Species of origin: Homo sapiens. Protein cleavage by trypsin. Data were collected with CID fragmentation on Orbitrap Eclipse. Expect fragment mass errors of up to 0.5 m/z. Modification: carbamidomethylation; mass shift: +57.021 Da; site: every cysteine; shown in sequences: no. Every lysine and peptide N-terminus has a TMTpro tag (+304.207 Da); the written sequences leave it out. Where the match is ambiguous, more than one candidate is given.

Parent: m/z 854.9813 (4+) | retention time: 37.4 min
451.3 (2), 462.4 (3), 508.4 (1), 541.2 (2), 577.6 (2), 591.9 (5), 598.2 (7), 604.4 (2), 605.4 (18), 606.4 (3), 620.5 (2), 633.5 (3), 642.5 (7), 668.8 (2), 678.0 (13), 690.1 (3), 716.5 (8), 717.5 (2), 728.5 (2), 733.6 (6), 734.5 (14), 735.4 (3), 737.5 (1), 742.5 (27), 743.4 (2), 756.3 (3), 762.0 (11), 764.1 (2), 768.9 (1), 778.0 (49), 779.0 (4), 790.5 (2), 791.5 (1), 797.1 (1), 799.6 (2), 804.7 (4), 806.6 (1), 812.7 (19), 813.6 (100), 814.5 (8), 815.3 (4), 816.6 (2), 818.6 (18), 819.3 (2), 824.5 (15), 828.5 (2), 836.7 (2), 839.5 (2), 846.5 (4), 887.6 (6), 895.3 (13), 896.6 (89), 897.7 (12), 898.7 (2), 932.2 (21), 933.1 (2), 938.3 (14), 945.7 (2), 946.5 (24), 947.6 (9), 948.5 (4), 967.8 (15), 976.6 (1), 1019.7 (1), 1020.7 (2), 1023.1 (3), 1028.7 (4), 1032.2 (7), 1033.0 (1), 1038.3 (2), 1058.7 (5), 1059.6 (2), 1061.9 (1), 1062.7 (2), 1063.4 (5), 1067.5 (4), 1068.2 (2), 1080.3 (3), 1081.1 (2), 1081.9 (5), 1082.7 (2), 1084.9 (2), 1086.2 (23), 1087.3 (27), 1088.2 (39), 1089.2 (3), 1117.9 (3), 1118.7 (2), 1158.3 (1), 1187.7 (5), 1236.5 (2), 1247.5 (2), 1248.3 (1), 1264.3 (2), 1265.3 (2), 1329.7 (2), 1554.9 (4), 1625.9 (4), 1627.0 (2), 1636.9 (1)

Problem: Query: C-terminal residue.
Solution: Lysine, K.

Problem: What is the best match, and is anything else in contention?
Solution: KGEGTTTAEAAPATGSKPDEPGK, almost certain, 99%

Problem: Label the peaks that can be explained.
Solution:
m/z 451.3: y1
m/z 462.4: b3++
m/z 591.9: b6++
m/z 605.4: y3
m/z 606.4: y3 isotope
m/z 642.5: b7++
m/z 678.0: b8++
m/z 690.1: y7++
m/z 716.5: y4-H2O
m/z 717.5: y4-H2O isotope
m/z 734.5: y4
m/z 735.4: y4 isotope
m/z 742.5: b9++
m/z 762.0: y9++
m/z 778.0: b10++
m/z 812.7: y10++
m/z 813.6: b11++
m/z 824.5: b17+++
m/z 895.3: b19+++
m/z 896.6: y12++
m/z 932.2: y13++
m/z 938.3: b20+++
m/z 946.5: y6
m/z 947.6: y6 isotope
m/z 967.8: y14++ or b15-H2O++
m/z 1032.2: y15++
m/z 1236.5: b17++
m/z 1554.9: b10
m/z 1625.9: b11
m/z 1627.0: b11 isotope

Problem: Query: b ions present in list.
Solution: b3, b6, b7, b8, b9, b10, b11, b17, b19 and b20.